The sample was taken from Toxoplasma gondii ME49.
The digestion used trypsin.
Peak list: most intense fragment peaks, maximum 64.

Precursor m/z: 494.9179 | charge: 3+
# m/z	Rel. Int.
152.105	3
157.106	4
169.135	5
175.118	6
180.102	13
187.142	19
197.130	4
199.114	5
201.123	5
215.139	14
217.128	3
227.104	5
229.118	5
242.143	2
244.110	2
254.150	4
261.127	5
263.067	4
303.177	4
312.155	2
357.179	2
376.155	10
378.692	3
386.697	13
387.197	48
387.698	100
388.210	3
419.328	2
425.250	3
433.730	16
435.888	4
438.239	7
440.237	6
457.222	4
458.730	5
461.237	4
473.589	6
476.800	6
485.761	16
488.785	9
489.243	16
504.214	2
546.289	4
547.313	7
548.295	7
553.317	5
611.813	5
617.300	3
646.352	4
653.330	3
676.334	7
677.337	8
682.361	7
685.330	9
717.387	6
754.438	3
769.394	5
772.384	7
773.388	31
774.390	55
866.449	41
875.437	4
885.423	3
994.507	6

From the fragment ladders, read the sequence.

Taking the precursor at m/z 494.9179 with its charge of 3+, we get a neutral mass of 1481.732 Da.

Stepping through the y ions from the C-terminus, beginning from water plus a proton (19.018):
y1 175.118: +156.100 = R
y2 303.177: +128.059 = Q
y3 440.237: +137.060 = H
y4 553.317: +113.080 = L/I
y5 682.361: +129.044 = E
y6 769.394: +87.033 = S
y7 866.449: +97.055 = P
y8 994.507: +128.058 = Q
What is left from the last y ion to MH+: 488.23 = a gap (residues unknown)

From the N-terminus, the b series, with one proton (1.007) as its origin:
b2 261.127: +260.120 = possibly L/I + M(+15.99), or P + Y (order not shown)
b3 376.155: +115.028 = D
b4 489.243: +113.088 = L/I
b5 617.300: +128.057 = Q

Reading, N- to C-terminus: <260.120>DLQPSELHQR (unresolved stretches are given as masses). Any L could be I.

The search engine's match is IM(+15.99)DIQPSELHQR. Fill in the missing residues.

260.120 Da is IM(+15.99), whose residues add up to 260.119.
Total: 1481.730 Da calculated, 1481.732 Da from the precursor.

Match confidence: confident
Marked peaks: {"y1 +R": 175.12, "y2 +Q": 303.18, "y3 +H": 440.24, "y4 +L": 553.32, "y5 +E": 682.36, "y6 +S": 769.39, "y7 +P": 866.45, "y7^2": 433.73, "y8 +Q": 994.51, "y10^2 +DI": 611.81, "y11^2 +M(+15.99)": 685.33, "y11^3": 457.22, "b2 +IM(+15.99)": 261.13, "b3 +D": 376.16, "b4 +I": 489.24, "b5 +Q": 617.30, "y11-CH4SO^2": 653.33, "y11-H2O^2": 676.33, "b2-CH4SO": 197.13, "b3-CH4SO": 312.16, "internal-DIQ": 357.18, "internal-M(+15.99)DIQ": 504.21}